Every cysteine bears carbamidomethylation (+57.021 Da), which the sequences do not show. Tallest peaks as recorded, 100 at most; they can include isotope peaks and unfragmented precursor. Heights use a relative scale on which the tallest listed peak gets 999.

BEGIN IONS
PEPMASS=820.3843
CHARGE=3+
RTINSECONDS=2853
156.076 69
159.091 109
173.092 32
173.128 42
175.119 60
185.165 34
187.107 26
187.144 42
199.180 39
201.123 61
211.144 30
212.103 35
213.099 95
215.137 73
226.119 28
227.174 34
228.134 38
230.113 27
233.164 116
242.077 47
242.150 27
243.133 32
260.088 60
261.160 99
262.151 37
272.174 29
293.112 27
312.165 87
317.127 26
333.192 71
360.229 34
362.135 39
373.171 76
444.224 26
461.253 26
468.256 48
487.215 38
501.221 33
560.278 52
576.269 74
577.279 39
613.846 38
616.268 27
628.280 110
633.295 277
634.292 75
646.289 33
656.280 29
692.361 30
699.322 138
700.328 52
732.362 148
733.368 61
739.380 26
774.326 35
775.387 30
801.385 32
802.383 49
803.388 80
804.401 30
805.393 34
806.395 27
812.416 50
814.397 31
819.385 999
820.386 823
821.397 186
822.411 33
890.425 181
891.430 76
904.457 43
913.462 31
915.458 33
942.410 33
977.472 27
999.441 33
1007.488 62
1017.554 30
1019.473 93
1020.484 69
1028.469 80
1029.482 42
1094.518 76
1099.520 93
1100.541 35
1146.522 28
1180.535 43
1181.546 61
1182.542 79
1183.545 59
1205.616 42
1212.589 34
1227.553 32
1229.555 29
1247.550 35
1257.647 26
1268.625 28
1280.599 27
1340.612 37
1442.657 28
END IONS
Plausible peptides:
1. DSGLQTGDPAGFTLADTLACGVVGH	0.99
Calculated mass: 2458.1435 Da; Error: -5.0 ppm; Share of listed intensity explained: 31%; Backbone bonds with an ion: 18 of 24; Precursor neutral mass: 2458.131 Da
Matched peaks: 156.076 = y1; 213.099 = y2; 312.165 = y3; 468.256 = y5; 628.280 = y6; 699.322 = y7; 812.416 = y8; 913.462 = y9; 1028.469 = y10; 1099.520 = y11; 1212.589 = y12; 1100.541 = y22++; 260.088 = b3; 373.171 = b4; 501.221 = b5; 774.326 = b8; 942.410 = b10; 999.441 = b11; 1146.522 = b12; 1247.550 = b13; 242.077 = b3-H2O; 1229.555 = b13-H2O; 814.397 = precursor-H2O+++; 820.386 = precursor+++; 226.119 = int. PAG; 317.127 = int. CGV; 700.328 = y7 isotope

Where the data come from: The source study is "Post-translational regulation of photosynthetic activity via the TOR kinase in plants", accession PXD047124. Source organism: Nicotiana benthamiana. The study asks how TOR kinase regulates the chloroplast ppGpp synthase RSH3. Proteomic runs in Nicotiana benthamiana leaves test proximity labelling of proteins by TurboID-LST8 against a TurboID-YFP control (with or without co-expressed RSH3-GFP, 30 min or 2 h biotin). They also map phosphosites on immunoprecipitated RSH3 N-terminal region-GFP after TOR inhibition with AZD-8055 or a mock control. Conditions of this sample: material: leaf; treatment: biotin labelling; time: 2 h; extract: streptavidin enrichment of biotinylated proteins. The proteins had been digested by trypsin. These are HCD spectra acquired on Q Exactive.